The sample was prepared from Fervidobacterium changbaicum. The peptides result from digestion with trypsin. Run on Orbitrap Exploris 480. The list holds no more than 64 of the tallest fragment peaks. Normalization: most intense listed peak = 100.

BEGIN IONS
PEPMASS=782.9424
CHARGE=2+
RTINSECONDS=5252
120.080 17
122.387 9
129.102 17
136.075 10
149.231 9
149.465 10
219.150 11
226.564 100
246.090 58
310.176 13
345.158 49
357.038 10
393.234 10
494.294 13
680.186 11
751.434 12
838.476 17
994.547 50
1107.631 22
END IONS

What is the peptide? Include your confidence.
MNVLLGVSSGIAIYK
Probability correct: 99%

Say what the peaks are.
246.09: b2, 994.55: y10, 345.16: b3, 1107.63: y11, 129.10: y1-H2O, 838.48: y8, 310.18: y2, 494.29: y4, 751.43: y7, 136.08: imm(Y)

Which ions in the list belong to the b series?
b2 and b3.